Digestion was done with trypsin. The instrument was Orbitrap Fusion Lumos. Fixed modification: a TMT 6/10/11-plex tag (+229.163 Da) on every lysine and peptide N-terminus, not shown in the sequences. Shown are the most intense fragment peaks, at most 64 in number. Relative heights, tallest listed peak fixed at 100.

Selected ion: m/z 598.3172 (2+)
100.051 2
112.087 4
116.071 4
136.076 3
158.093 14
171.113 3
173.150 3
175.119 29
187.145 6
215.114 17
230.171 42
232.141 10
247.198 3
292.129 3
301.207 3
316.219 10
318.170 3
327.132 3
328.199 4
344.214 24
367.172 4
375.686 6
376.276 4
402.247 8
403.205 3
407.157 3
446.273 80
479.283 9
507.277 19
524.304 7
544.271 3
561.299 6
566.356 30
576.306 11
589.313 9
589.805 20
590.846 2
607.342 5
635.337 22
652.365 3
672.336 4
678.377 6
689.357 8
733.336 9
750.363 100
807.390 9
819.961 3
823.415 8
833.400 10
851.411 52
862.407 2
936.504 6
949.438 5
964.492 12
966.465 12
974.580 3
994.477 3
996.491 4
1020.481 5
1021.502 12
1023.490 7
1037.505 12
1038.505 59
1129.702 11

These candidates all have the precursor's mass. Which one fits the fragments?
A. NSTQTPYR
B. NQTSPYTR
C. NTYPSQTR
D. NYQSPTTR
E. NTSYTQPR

Answer: D

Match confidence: fairly confident
Fragment annotation: imm(R-NH3) at 112.087; imm(Y) at 136.076; y(1)-NH3 at 158.093; y(1) at 175.119; intact tag at 230.171; a(1) at 316.219; b(1) at 344.214; a(2) at 479.283; b(2) at 507.277; y(5)-NH3 at 544.271; y(5) at 561.299; prec-H2O²⁺ at 589.313; prec-NH3²⁺ at 589.805; a(3) at 607.342; b(3) at 635.337; y(6)-NH3 at 672.336; y(6) at 689.357